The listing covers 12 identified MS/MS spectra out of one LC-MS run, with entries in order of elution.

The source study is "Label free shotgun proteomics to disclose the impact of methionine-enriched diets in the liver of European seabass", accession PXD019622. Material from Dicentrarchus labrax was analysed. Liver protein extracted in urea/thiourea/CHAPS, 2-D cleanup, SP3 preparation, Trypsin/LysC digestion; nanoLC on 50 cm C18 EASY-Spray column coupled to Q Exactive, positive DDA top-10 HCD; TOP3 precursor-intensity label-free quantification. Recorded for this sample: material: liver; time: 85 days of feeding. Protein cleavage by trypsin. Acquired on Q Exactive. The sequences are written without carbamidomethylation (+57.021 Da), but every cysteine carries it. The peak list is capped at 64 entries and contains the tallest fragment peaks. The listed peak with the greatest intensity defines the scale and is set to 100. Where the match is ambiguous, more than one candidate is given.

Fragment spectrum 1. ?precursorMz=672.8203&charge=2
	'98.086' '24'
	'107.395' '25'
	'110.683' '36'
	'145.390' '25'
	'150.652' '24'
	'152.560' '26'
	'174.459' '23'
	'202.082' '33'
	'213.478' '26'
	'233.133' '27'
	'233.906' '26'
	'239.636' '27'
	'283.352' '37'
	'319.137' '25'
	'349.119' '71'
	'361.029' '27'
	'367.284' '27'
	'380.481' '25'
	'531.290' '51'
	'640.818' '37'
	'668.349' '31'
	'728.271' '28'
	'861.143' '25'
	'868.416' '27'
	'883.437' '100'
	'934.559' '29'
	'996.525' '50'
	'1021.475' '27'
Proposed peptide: SNM(+15.99)LGSAHEVQR
Conf.: highly likely, 90%
Intensity explained: 40%
Fragment assignments:
531.290	y4
668.349	y5 +H
883.437	y8 +GSA
996.525	y9 +L
202.082	b2 +SN
349.119	b3 +M(+15.99)
640.818	p-CH4SO++

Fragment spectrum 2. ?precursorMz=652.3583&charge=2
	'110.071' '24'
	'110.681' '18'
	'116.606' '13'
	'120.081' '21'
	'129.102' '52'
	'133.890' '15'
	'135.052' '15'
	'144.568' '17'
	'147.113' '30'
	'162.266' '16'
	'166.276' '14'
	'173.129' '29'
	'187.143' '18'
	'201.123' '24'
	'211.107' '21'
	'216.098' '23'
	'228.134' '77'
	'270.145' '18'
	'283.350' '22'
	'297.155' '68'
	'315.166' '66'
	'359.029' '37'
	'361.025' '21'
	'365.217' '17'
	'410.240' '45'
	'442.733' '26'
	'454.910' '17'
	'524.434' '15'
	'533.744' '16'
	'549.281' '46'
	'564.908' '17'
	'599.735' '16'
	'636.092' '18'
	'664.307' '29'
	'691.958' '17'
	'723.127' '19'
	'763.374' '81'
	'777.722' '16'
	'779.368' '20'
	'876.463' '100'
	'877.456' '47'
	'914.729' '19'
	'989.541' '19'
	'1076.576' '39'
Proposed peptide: INSIIVDNCKK
Conf.: almost certain, 99%
Intensity explained: 56%
Fragment assignments:
147.113	y1 +K
549.281	y4 +NCK
664.307	y5 +D
763.374	y6 +V
876.463	y7 +I
989.541	y8 +I
1076.576	y9 +S
228.134	b2 +IN
315.166	b3 +S
129.102	y1-H2O
211.107	b2-NH3
297.155	b3-H2O
410.240	b4-H2O
173.129	internal SI-CO
201.123	internal SI

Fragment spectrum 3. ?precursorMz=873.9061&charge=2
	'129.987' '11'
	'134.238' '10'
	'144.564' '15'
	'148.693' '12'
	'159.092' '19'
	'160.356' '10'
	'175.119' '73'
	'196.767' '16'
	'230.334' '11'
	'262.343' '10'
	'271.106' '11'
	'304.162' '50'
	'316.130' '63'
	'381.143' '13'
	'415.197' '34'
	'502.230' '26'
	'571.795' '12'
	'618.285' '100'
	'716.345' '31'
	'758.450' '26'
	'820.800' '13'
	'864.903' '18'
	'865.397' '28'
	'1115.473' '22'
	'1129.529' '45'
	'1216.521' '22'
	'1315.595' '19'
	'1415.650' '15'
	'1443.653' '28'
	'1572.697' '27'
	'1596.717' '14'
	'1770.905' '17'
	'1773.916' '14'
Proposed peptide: WEVVTENRDGQEER
Conf.: highly likely, 90%
Intensity explained: 74%
Fragment assignments:
175.119	y1 +R
304.162	y2 +E
618.285	y5 +GQE
502.230	y8++ +NRD
716.345	y12++
316.130	b2 +WE
415.197	b3 +V
1129.529	b9
1443.653	b12 +GQE
1572.697	b13 +E
1115.473	y9-NH3
1216.521	y10-NH3
1315.595	y11-NH3
1415.650	a12
864.903	p-H2O++
865.397	p-NH3++
159.092	W immonium

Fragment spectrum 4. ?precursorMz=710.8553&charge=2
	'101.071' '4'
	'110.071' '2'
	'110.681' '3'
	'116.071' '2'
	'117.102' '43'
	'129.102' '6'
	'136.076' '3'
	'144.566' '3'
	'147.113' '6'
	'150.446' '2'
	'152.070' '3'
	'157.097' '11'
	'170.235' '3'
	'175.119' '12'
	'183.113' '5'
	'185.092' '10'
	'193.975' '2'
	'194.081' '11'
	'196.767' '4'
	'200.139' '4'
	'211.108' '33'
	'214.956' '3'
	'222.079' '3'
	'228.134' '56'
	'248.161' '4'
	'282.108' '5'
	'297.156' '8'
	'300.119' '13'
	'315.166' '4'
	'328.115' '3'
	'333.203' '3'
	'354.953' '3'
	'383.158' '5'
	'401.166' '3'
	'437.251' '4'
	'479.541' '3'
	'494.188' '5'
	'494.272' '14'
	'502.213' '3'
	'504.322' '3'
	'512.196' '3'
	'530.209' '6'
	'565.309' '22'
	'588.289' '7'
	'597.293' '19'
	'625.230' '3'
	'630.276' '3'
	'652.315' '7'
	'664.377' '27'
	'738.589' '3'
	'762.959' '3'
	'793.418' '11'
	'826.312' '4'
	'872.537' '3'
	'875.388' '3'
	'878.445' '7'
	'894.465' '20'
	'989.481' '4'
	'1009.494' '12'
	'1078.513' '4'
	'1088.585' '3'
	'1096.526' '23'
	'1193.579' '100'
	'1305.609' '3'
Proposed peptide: VQPSDTEVAGYVR
Conf.: almost certain, 99%
Intensity explained: 70%
Fragment assignments:
175.119	y1 +R
437.251	y3 +YV
494.272	y4 +G
565.309	y5 +A
664.377	y6 +V
793.418	y7 +E
894.465	y8 +T
1009.494	y9 +D
1096.526	y10 +S
1193.579	y11 +P
597.293	y11++
228.134	b2 +VQ
1078.513	y10-H2O
588.289	y11-H2O++
652.315	y12-H2O++
211.108	b2-NH3
200.139	a2
157.097	internal PS-CO
185.092	internal PS
282.108	internal PSD-H2O
300.119	internal PSD
401.166	internal PSDT
530.209	internal PSDTE
101.071	Q immonium
136.076	Y immonium

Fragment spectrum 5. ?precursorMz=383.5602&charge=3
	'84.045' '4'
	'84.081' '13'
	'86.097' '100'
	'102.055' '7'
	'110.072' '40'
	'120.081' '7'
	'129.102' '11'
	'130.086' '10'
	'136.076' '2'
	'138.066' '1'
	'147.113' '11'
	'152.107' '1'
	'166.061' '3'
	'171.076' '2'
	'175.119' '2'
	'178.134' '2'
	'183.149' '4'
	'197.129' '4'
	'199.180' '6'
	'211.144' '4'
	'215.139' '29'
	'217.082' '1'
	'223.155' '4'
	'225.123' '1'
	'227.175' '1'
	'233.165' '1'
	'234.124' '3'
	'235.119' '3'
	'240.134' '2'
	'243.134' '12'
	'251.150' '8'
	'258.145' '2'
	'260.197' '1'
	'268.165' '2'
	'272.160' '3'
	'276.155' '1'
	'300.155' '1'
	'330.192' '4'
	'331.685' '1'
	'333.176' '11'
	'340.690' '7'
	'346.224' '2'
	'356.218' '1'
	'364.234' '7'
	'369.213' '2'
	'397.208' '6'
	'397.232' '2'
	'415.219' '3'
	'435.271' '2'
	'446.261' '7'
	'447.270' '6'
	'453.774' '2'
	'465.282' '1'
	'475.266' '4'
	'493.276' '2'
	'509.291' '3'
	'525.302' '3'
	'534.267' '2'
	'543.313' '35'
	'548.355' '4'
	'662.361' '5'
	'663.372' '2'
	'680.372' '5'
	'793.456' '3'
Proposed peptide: LELLHPLGEK
Conf.: almost certain, 99%
Intensity explained: 85%
Fragment assignments:
147.113	y1 +K
276.155	y2 +E
333.176	y3 +G
446.261	y4 +L
543.313	y5 +P
272.160	y5++
680.372	y6 +H
340.690	y6++
793.456	y7 +L
397.232	y7++
453.774	y8++ +L
243.134	b2 +LE
356.218	b3 +L
129.102	y1-H2O
130.086	y1-NH3
258.145	y2-H2O
525.302	y5-H2O
662.361	y6-H2O
331.685	y6-H2O++
509.291	y9-H2O++
225.123	b2-H2O
215.139	a2
183.149	internal PL-CO
199.180	internal LL-CO
211.144	internal PL
223.155	internal LH-CO
227.175	internal LL
235.119	internal HP
251.150	internal LH
268.165	internal PLG
300.155	internal LGE
364.234	internal LLH
397.208	internal PLGE
493.276	internal ELLH
84.045	E-H2O immonium
84.081	K-NH3 immonium
86.097	L/I immonium
102.055	E immonium
110.072	H immonium

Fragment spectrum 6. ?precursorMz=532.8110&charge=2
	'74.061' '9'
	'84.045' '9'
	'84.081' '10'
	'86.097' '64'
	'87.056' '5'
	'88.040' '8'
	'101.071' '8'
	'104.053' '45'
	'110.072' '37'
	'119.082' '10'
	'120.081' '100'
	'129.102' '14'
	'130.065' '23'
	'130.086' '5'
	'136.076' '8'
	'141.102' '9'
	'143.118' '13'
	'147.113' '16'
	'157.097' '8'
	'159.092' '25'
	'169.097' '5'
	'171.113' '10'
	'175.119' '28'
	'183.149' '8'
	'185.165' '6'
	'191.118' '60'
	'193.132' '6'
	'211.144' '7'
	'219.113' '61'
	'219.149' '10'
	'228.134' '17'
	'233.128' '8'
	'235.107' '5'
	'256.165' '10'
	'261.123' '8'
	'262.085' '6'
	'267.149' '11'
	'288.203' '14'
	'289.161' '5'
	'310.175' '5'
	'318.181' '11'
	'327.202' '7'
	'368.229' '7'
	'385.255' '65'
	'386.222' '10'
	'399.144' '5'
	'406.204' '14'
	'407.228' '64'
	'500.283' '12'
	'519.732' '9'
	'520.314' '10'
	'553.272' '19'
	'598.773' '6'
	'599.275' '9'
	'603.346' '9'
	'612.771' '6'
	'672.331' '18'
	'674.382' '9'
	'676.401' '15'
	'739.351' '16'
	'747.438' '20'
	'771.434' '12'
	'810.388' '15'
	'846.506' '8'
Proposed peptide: AFVAGVLPYK
Conf.: almost certain, 99%
Intensity explained: 51%
Fragment assignments:
147.113	y1 +K
310.175	y2 +Y
407.228	y3 +P
520.314	y4 +L
676.401	y6 +GV
747.438	y7 +A
846.506	y8 +V
219.113	b2 +AF
318.181	b3 +V
129.102	y1-H2O
130.086	y1-NH3
191.118	a2
143.118	internal VA-CO
157.097	internal GV
171.113	internal VA
183.149	internal LP-CO
211.144	internal LP
228.134	internal VAG
233.128	internal PY-CO
261.123	internal PY
327.202	internal VAGV
84.081	K-NH3 immonium
86.097	L/I immonium
120.081	F immonium
136.076	Y immonium

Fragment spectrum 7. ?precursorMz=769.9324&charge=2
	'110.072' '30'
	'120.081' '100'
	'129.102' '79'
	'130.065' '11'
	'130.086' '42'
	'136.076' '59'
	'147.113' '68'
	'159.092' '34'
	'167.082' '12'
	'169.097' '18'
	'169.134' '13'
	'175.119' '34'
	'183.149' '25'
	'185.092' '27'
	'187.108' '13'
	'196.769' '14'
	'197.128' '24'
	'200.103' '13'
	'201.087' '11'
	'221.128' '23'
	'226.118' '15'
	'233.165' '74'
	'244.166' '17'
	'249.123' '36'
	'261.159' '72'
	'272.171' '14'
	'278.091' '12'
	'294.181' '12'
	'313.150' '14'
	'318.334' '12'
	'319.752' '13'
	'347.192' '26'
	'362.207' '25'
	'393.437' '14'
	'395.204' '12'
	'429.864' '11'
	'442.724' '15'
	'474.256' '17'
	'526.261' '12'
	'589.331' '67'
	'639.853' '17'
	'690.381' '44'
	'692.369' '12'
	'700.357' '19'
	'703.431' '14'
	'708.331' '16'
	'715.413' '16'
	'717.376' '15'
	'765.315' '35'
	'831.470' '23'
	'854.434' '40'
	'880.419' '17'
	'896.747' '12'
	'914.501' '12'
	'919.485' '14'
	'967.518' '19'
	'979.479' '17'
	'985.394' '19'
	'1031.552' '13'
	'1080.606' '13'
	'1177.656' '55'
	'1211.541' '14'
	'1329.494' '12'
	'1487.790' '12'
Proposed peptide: IFTPLLHQIEAEK
Conf.: almost certain, 99%
Intensity explained: 51%
Fragment assignments:
147.113	y1 +K
347.192	y3 +AE
717.376	y6 +QIE
854.434	y7 +H
967.518	y8 +L
1080.606	y9 +L
1177.656	y10 +P
589.331	y10++
639.853	y11++ +T
261.159	b2 +IF
362.207	b3 +T
129.102	y1-H2O
130.086	y1-NH3
700.357	y6-NH3
233.165	a2
201.087	internal EA
221.128	internal FT-CO
249.123	internal FT
110.072	H immonium
120.081	F immonium

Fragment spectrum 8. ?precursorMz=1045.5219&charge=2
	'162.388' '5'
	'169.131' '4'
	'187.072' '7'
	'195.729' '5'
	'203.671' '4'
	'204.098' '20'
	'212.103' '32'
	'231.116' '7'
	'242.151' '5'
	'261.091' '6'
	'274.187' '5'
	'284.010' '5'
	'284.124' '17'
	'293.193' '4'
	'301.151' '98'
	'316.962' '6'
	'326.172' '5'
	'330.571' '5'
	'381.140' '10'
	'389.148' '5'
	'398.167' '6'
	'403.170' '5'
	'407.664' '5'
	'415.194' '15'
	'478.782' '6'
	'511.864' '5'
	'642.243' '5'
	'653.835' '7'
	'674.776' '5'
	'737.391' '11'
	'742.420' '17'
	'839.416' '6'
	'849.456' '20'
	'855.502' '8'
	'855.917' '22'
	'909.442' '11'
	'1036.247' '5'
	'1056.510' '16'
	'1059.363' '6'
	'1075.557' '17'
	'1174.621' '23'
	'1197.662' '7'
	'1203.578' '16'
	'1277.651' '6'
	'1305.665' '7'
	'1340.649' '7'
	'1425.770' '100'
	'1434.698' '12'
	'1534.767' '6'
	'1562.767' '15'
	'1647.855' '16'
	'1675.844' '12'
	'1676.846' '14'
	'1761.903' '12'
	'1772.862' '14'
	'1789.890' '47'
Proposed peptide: RPPSPISNPEVMEQLNPNA
Conf.: almost certain, 99%
Intensity explained: 57%
Fragment assignments:
204.098	y2 +NA
301.151	y3 +P
415.194	y4 +N
849.456	b8
1075.557	b10 +PE
1174.621	b11 +V
1305.665	b12 +M
1434.698	b13 +E
1562.767	b14 +Q
1675.844	b15 +L
1789.890	b16 +N
187.072	y2-NH3
284.124	y3-NH3
398.167	y4-NH3
1772.862	b16-NH3
1534.767	a14
1647.855	a15
1761.903	a16
212.103	internal NP
231.116	internal VM
242.151	internal QL
261.091	internal ME
326.172	internal PEV
389.148	internal MEQ
1676.846	b15 13C

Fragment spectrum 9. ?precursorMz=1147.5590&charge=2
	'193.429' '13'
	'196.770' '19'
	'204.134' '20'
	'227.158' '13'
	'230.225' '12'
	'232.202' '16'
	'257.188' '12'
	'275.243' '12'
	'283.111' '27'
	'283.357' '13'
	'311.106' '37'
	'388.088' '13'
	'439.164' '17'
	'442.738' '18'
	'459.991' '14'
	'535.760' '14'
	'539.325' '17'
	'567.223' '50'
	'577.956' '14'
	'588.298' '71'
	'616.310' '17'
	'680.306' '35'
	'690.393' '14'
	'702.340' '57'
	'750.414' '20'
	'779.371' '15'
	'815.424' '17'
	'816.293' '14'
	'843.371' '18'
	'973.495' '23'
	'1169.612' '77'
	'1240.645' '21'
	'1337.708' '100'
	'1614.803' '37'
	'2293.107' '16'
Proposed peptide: M(+15.99)YGAQIYNPAPVSALNPTADGK
Conf.: almost certain, 99%
Intensity explained: 71%
Fragment assignments:
204.134	y2 +GK
588.298	y6
702.340	y7 +N
815.424	y8 +L
973.495	y10 +SA
1169.612	y12 +PV
1240.645	y13 +A
1337.708	y14 +P
1614.803	y16 +YN
311.106	b2 +M(+15.99)Y
439.164	b4 +GA
567.223	b5 +Q
680.306	b6 +I
843.371	b7 +Y
616.310	b6-CH4SO
779.371	b7-CH4SO
283.111	a2

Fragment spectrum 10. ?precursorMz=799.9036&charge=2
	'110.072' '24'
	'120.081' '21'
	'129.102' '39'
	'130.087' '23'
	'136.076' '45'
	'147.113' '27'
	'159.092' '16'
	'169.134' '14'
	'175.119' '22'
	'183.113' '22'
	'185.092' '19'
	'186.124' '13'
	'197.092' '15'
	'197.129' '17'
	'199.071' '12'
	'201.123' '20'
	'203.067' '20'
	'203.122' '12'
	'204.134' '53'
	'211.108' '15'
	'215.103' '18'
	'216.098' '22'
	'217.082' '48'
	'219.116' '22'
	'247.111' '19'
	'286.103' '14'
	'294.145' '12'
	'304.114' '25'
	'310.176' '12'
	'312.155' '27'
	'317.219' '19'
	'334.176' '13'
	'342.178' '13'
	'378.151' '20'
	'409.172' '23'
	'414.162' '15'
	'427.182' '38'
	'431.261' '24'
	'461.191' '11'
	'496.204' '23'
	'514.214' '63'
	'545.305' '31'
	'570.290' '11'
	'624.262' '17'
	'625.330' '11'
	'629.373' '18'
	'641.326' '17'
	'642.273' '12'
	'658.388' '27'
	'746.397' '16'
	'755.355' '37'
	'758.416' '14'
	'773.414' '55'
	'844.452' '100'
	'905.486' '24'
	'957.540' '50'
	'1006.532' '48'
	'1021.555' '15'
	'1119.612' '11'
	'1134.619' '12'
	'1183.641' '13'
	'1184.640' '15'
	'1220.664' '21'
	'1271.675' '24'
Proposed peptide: (-17.03)-QVTDSQLADLNNIGK
Conf.: almost certain, 99%
Intensity explained: 60%
Fragment assignments:
147.113	y1 +K
204.134	y2 +G
317.219	y3 +I
431.261	y4 +N
545.305	y5 +N
658.388	y6 +L
773.414	y7 +D
844.452	y8 +A
957.540	y9 +L
211.108	b2 +(-17.03)-QV
312.155	b3 +T
427.182	b4 +D
514.214	b5 +S
642.273	b6 +Q
755.355	b7 +L
129.102	y1-H2O
130.087	y1-NH3
186.124	y2-H2O
294.145	b3-H2O
409.172	b4-H2O
496.204	b5-H2O
624.262	b6-H2O
183.113	a2
199.071	internal TD-H2O
201.123	internal VT
203.067	internal DS
216.098	internal SQ
217.082	internal TD
286.103	internal TDS-H2O
304.114	internal TDS
342.178	internal LNN

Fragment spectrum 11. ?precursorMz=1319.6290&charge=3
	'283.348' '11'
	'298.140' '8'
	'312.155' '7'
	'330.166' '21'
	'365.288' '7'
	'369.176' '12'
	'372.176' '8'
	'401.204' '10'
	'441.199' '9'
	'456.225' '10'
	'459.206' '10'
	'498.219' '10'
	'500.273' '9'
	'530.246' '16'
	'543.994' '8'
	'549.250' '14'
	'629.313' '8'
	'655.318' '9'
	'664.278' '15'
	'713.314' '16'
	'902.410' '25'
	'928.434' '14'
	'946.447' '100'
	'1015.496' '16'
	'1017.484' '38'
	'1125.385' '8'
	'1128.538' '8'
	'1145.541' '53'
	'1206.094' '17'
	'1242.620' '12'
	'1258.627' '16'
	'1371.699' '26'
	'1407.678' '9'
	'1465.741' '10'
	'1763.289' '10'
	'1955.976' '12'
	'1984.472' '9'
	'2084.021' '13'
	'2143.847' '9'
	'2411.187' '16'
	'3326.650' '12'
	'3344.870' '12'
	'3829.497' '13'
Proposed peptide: VASELESEGLMAEEAPMVQAQQQELLGAAPGKDEADSK
Conf.: highly likely, 90%
Intensity explained: 72%
Fragment assignments:
549.250	y5
664.278	y6 +D
946.447	y9 +PGK
1017.484	y10 +A
1145.541	y12 +GA
1258.627	y13 +L
1371.699	y14 +L
1955.976	y19
2084.021	y20 +Q
2411.187	y23 +PMV
1206.094	y23++
500.273	b5
629.313	b6 +E
902.410	b9 +SEG
1015.496	b10 +L
928.434	y9-H2O
369.176	b4-H2O
298.140	internal EAP
312.155	internal SEL-H2O
330.166	internal SEL
372.176	internal ELE
401.204	internal ASEL
456.225	internal PMVQ
459.206	internal SELE
655.318	internal PMVQAQ

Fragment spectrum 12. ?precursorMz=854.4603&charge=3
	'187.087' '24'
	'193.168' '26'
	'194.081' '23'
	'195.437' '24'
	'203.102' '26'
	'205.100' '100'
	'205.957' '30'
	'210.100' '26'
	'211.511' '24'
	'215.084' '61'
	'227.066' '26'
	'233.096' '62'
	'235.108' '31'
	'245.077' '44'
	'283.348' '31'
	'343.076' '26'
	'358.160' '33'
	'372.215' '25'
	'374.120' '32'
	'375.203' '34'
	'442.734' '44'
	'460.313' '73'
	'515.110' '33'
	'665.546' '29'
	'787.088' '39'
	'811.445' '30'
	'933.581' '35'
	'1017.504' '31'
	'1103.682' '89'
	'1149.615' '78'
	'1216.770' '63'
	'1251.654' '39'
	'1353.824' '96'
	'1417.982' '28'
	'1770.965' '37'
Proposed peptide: MTEDELVYNIHLAVNFLVSLLK
Conf.: highly likely, 90%
Intensity explained: 47%
Fragment assignments:
460.313	y4
933.581	y8
1103.682	y10 +AV
1216.770	y11 +L
1353.824	y12 +H
233.096	b2 +MT
215.084	b2-H2O
205.100	a2
358.160	internal DEL
374.120	internal EDE
375.203	internal NFL